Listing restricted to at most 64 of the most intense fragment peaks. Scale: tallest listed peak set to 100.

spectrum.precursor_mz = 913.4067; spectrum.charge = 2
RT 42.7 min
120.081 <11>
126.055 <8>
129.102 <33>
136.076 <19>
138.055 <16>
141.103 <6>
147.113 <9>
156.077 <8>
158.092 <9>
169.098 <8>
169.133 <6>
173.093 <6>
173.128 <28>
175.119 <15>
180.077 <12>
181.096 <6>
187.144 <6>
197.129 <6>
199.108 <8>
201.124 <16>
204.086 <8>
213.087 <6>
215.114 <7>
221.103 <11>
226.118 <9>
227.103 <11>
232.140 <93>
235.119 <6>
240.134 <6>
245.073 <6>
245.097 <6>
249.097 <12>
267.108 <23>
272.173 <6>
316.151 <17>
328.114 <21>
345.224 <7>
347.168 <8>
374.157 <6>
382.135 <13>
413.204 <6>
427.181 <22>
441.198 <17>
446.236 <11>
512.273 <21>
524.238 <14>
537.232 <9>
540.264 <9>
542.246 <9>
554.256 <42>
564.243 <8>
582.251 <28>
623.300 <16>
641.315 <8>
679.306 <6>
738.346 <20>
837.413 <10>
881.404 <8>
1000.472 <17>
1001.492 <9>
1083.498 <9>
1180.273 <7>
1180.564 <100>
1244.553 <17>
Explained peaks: 136.076 (Y immonium); 158.092 (y1-NH3); 173.128 (a2); 175.119 (y1); 201.124 (b2); 215.114 (y2-NH3); 232.140 (y2); 316.151 (b3); 347.168 (y3); 382.135 (internal DEH); 427.181 (b4-H2O); 446.236 (y4); 554.256 (a5); 564.243 (b5-H2O); 582.251 (b5); 679.306 (b6); 738.346 (y6); 837.413 (y7); 881.404 (precursor-CH4SO^2); 1000.472 (y8); 1180.564 (y10-CH4SO); 1244.553 (y10)
First choice: SIDEHPM[+15.9949]YVYEVDGR
Posterior probability: 0.99
Other possibilities: none close
Mass error: -0.0 ppm
Measured neutral mass: 1824.799 Da

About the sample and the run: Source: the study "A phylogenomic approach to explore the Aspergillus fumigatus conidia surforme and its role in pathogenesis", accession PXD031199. Experimental condition: material: conidial surface peptides (trypsin shaving); medium: potato dextrose agar. Proteins were cut into peptides with trypsin. Acquired on Q Exactive HF.